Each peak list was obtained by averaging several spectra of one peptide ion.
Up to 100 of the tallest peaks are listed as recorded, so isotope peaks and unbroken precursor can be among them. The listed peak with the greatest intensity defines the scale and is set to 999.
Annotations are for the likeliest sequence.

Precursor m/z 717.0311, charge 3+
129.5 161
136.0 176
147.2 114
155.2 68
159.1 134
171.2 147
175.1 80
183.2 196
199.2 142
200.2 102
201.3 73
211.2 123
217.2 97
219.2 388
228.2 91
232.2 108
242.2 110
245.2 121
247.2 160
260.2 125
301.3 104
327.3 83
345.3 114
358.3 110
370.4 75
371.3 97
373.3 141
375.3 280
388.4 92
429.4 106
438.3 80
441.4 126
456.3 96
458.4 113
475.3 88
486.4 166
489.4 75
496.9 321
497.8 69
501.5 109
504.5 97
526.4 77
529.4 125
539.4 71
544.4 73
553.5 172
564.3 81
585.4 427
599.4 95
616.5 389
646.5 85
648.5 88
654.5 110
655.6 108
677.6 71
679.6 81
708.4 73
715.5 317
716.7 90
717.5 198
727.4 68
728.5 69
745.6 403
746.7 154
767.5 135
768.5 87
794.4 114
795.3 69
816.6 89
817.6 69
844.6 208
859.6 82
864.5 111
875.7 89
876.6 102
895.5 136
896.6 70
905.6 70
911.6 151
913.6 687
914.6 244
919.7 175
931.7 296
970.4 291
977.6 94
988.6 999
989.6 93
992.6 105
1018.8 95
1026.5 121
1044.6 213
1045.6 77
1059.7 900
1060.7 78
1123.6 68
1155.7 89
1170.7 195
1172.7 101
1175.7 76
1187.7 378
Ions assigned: 147.2 -> y1, 260.2 -> y2, 388.4 -> y3, 501.5 -> y4, 648.5 -> y5, 745.6 -> y6, 816.6 -> y7, 913.6 -> y8, 1044.6 -> y9, 1172.7 -> y10, 794.4 -> y13++, 919.7 -> y15++, 970.4 -> y16++, 1018.8 -> y17++, 211.2 -> b2, 677.6 -> b6, 977.6 -> b8, 489.4 -> b8++, 553.5 -> b9++, 370.4 -> y3-H2O, 727.4 -> y6-H2O, 183.2 -> a2, 371.3 -> y3-NH3 or a4, 136.0 -> Imm-Y, 746.7 -> y6 13C, 914.6 -> y8 13C, 1045.6 -> y9 13C
What it could be:
#1 LPTSYDYHQMPAPFIQIK | 99%
Mods: none | Calculated monoisotopic mass: 2148.0714 Da | Cleavages seen: 15 of 17 | Stretches of unproven order: S4-Y5, Y7-H8

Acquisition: The sample under study is from Zea mays. The technique used to fragment the peptides was HCD. Fragment tolerance: 0.5 m/z.